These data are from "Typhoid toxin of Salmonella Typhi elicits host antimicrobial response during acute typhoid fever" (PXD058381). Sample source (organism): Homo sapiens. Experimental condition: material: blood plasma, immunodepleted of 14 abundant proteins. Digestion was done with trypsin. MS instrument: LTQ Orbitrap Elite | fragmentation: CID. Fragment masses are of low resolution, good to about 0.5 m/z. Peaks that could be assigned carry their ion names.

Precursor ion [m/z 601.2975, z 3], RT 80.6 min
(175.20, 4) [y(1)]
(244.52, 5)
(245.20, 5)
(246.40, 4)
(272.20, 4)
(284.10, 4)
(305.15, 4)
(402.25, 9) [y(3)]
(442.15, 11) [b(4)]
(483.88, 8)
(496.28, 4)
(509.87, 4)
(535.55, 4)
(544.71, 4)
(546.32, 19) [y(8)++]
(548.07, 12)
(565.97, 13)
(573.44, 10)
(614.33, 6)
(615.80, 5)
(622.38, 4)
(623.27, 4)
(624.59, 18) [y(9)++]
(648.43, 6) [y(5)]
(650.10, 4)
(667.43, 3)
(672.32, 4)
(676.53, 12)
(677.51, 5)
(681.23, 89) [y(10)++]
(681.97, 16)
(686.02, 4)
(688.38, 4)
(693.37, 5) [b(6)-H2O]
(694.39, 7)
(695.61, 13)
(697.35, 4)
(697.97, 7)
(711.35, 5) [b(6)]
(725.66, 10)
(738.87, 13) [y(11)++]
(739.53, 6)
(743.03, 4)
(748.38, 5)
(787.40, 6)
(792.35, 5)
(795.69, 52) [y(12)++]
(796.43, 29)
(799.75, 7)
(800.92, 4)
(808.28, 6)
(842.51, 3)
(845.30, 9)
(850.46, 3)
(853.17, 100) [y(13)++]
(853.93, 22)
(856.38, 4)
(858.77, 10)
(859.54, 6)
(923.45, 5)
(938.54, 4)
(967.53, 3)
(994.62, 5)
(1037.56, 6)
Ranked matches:
#1 PDNDIRPWC(cam)FVLNR	99%
Modifications: carbamidomethylation on C9; Monoisotopic mass: 1800.8730 Da; Explained intensity: 49%; Bond coverage: 9 of 13; Termini: one end was not made by the enzyme; Order not shown by the fragments: P7-C9, F10-V11, L12-N13